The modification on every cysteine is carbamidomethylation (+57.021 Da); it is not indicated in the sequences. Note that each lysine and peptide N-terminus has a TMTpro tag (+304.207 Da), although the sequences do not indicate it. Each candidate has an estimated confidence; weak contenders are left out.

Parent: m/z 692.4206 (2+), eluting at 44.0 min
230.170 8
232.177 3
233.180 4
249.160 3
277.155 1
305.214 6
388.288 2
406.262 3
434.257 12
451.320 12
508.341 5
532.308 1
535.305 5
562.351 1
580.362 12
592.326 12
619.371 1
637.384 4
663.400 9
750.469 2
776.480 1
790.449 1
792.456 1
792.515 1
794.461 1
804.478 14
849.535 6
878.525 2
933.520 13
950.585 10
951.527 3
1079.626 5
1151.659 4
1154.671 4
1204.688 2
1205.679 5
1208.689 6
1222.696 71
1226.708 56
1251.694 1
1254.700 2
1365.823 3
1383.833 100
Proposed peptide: ETGVIEK (0.98)
Formula: C49[13C]14H108N10[15N]4O19; Calculated mass: 1382.8266 Da; Explained intensity: 50%; Backbone bonds with an ion: 5 of 6; Precursor neutral mass: 1382.827 Da; Stretches of unproven order: V4-I5
Assignments: 305.21 is tag ion; 406.26 is a1; 434.26 is b1; 451.32 is y1; 535.31 is b2; 562.35 is y2-18; 580.36 is y2; 592.33 is b3; 776.48 is a5; 792.52 is y4; 804.48 is b5; 849.54 is y5; 933.52 is b6; 950.59 is y6; 1383.83 is parent

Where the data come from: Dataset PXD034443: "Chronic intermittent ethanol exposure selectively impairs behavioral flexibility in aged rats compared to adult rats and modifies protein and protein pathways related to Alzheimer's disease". This sample is of Rattus norvegicus origin. Recorded for this sample: material: hippocampus; time: aged (70 weeks old at start); tmt mix: ethanol gavage and water gavage rats; fraction: 21. The digesting enzyme was trypsin. Source instrument: Q Exactive HF.